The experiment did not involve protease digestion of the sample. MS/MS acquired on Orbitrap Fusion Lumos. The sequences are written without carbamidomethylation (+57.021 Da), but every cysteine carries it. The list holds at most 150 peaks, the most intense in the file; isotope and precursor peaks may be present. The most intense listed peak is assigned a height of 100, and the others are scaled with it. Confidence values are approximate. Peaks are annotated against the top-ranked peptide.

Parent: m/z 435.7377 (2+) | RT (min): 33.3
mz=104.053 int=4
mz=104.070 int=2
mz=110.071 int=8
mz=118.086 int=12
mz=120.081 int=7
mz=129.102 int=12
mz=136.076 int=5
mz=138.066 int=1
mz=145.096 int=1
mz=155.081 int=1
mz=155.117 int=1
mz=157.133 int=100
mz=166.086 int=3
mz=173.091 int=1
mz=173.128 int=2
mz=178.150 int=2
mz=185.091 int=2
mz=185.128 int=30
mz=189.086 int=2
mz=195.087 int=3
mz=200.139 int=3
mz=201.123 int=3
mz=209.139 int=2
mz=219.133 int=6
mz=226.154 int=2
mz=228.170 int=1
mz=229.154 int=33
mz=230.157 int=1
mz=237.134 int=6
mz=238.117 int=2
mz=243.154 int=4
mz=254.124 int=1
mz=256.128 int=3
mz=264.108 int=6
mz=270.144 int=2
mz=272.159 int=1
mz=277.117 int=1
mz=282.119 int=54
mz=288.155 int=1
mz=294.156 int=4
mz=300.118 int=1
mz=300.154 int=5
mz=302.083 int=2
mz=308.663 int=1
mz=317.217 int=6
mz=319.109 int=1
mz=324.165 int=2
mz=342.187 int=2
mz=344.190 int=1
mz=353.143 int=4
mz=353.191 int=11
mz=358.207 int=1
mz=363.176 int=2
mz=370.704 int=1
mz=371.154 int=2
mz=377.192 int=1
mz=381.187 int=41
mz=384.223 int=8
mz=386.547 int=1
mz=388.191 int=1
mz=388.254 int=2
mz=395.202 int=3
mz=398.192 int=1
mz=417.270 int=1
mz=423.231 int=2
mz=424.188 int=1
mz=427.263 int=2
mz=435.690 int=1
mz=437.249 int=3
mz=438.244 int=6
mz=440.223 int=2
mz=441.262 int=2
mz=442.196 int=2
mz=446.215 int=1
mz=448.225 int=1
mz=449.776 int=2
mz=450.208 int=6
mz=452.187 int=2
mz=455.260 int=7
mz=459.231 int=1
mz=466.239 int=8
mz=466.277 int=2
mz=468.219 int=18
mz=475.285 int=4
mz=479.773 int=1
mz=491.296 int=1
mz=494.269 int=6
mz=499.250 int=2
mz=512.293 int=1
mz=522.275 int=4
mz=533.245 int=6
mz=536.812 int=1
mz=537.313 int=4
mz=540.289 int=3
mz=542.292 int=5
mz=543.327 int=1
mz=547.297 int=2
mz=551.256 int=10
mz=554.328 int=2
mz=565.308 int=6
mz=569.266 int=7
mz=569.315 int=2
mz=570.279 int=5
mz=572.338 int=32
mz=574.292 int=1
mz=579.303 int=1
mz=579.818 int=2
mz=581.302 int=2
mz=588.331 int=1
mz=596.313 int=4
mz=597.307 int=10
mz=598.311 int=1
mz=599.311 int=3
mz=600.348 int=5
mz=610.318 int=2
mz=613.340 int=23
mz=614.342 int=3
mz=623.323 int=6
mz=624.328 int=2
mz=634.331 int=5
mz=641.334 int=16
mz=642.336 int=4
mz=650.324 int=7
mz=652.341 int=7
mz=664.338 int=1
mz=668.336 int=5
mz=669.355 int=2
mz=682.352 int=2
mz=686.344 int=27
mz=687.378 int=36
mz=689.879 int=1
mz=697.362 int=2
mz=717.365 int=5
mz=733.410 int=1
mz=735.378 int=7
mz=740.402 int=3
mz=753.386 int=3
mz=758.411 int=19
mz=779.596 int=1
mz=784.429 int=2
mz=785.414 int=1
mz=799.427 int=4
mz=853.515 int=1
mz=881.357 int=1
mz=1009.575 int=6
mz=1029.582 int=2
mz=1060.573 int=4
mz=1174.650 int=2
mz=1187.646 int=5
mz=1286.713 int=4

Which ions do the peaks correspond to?
118.086 → y(1) +V
219.133 → y(2) +T
542.292 → y(5) +HVS
599.311 → y(6) +G
686.344 → y(7) +S
799.427 → y(8) +L
185.128 → b(2) +AL
272.159 → b(3) +S
466.239 → b(5) +GH
565.308 → b(6) +V
652.341 → b(7) +S
753.386 → b(8) +T
201.123 → y(2)-H2O
288.155 → y(3)-H2O
581.302 → y(6)-H2O
668.336 → y(7)-H2O
448.225 → b(5)-H2O
547.297 → b(6)-H2O
634.331 → b(7)-H2O
735.378 → b(8)-H2O
157.133 → a(2)
438.244 → a(5)
537.313 → a(6)
264.108 → int(SGH-H2O)
282.119 → int(SGH)
294.156 → int(GHV)
324.165 → int(HVS)
381.187 → int(SGHV)
395.202 → int(LSGH)
110.071 → immonium H

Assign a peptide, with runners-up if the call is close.
ALSGHVSTV (confidence 99%)
Looks chimeric with: LADPSAKAV, charge 2, m/z 436.25; its peaks: b(3) 300.154, y(3) 317.217, y(4) 388.254, y(5) 475.285, y(6) 572.338